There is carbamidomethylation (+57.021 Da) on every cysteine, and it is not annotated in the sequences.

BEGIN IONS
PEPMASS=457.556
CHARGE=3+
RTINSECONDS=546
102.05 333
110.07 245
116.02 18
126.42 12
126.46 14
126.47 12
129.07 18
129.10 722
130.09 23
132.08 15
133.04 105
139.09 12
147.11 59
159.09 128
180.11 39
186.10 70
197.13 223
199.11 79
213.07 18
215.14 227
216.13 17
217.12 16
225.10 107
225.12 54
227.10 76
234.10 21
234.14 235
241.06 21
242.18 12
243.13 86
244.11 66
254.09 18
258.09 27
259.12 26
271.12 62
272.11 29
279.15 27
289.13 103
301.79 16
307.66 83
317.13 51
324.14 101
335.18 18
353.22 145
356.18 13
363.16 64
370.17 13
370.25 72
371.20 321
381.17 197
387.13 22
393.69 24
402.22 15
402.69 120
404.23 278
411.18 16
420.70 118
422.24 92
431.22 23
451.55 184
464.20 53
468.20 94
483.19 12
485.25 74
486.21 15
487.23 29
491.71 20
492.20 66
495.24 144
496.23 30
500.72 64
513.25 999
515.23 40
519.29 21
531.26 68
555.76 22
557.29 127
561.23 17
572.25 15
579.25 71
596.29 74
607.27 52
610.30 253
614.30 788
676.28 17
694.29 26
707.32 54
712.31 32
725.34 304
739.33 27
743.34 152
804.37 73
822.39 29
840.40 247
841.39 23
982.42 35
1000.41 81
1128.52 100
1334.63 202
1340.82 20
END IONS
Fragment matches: y1 = 147.11, y2 = 234.14, y3 = 371.20, y3(2+) = 186.10, y4 = 557.29, y4(2+) = 279.15, y5 = 614.30, y5(2+) = 307.66, y6 = 743.34, y7 = 840.40, y7(2+) = 420.70, y8 = 1000.41, y8(2+) = 500.72, y9 = 1128.52, b2 = 243.13, b4 = 531.26, y1-18 = 129.10, y1-17 = 130.09, y2-18 = 216.13, y2-17 = 217.12, y5-18 = 596.29, y6-18 = 725.34, y7-18 = 822.39, y8-18 = 982.42, y8-18(2+) = 491.71, y8-17(2+) = 492.20, y9-18(2+) = 555.76, b2-18 = 225.12, b3-18 = 353.22, b4-18 = 513.25, b5-18 = 610.30, b6-18 = 739.33, b6-18(2+) = 370.17, a1 = 102.05, a2 = 215.14, precursor-18(3+) = 451.55, internal PE-28 = 199.11, internal HS = 225.10, internal PE = 227.10, internal GW = 244.11, internal CP = 258.09, internal KC = 289.13, internal WH = 324.14, internal GWH = 381.17, internal CPE = 387.13, internal LKC = 402.22, internal WHS = 411.18, internal GWHS = 468.20, internal KCPE = 515.23, internal PEGWHS = 694.29, imm H = 110.07, imm C(cam) = 133.04, imm W = 159.09
Top candidate: ELKCPEGWHSK
How sure: high, 99%
Theoretical neutral mass: 1369.6449 Da | Intensity explained: 77% | Cleavages seen: 9 of 10 | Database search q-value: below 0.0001 | Protein match: Uncharacterized protein (SMACR_05197, A0A8S8ZSJ1) | Residues: 91-101 | Protein's organism: Sordaria macrospora | Measured neutral mass: 1369.646 Da | Cleavage: one end was not made by the enzyme

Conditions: The sample derives from Sordaria macrospora. The proteins were cleaved with trypsin.